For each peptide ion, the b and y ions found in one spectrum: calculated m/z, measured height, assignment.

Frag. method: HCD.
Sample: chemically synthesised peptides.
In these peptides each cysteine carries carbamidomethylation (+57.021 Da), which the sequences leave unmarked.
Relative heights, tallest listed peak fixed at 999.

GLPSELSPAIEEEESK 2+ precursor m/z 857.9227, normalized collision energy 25
234.145	20	y2
484.240	30	b5
597.324	30	b6
621.273	20	y5
684.356	40	b7
750.315	30	y6
772.870	999	y14²⁺
1031.489	180	y9
1118.521	130	y10
1231.605	80	y11
1360.648	30	y12
1447.680	20	y13

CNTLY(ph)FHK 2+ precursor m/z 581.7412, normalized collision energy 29
147.113	300	y1
275.081	490	b2
284.172	200	y2
376.129	290	b3
431.240	240	y3
444.704	90	y6²⁺
489.213	30	b4
501.726	70	y7²⁺
508.688	70	b7²⁺
674.270	739	y4
732.242	40	b5
787.354	649	y5
888.402	999	y6
1002.444	180	y7
1016.370	40	b7

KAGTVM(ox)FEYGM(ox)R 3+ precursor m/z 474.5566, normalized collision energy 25
175.119	40	y1
271.623	120	y4²⁺
302.660	400	b6²⁺
358.208	50	b4
376.194	30	b7²⁺
379.176	370	y3
409.679	30	y6²⁺
440.715	40	b8²⁺
457.277	639	b5
483.196	60	y7²⁺
542.239	999	y4
604.312	519	b6
671.282	280	y5
751.381	300	b7
818.350	360	y6
880.423	150	b8

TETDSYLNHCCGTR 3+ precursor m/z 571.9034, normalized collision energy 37
175.119	300	y1
231.098	539	b2
333.188	150	y3
395.658	300	y6²⁺
452.679	190	y7²⁺
493.219	360	y4
509.221	180	y8²⁺
590.753	180	y9²⁺
634.269	230	y10²⁺
653.249	739	y5
691.782	180	y11²⁺
742.306	230	y12²⁺
770.296	100	b13²⁺
790.308	689	y6
904.351	999	y7
1017.435	480	y8
1180.499	120	y9

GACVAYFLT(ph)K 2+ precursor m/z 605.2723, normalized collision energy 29
129.066	160	b2
147.113	120	y1
289.096	709	b3
388.165	90	b4
441.211	70	y3
459.202	110	b5
541.243	70	y8²⁺
588.279	160	y4
751.343	300	y5
822.380	999	y6
921.448	440	y7
1081.479	80	y8

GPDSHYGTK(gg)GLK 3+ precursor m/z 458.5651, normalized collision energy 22
147.113	30	y1
155.081	80	b2
247.603	10	b5²⁺
270.108	40	b3
317.218	30	y3
329.135	20	b6²⁺
440.748	70	y7²⁺
494.199	50	b5
509.277	50	y8²⁺
529.239	20	b9²⁺
552.793	150	y9²⁺
557.749	10	b10²⁺
559.356	20	y4
610.307	999	y10²⁺
614.291	40	b11²⁺
658.833	80	y11²⁺
660.404	20	y5
717.425	70	y6
880.489	40	y7

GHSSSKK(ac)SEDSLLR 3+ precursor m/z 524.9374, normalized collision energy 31
175.119	120	y1
195.088	669	b2
282.120	110	b3
288.203	60	y2
377.696	90	b7²⁺
401.287	40	y3
421.212	40	b8²⁺
456.184	30	b5
488.319	250	y4
495.267	70	y8²⁺
543.247	30	b10²⁺
559.314	110	y9²⁺
584.279	50	b6
586.763	10	b11²⁺
602.830	140	y10²⁺
603.346	280	y5
643.305	30	b12²⁺
646.346	280	y11²⁺
689.862	999	y12²⁺
732.389	240	y6
819.421	709	y7
841.416	30	b8
989.526	250	y8
1204.653	20	y10

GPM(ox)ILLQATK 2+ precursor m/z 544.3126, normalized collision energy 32
147.113	180	y1
155.081	250	b2
248.160	240	y2
302.117	490	b3
319.198	340	y3
415.201	230	b4
447.256	290	y4
467.276	20	y8²⁺
515.802	480	y9²⁺
528.285	130	b5
560.340	699	y5
641.369	60	b6
673.424	999	y6
786.508	889	y7
840.465	20	b8
933.544	360	y8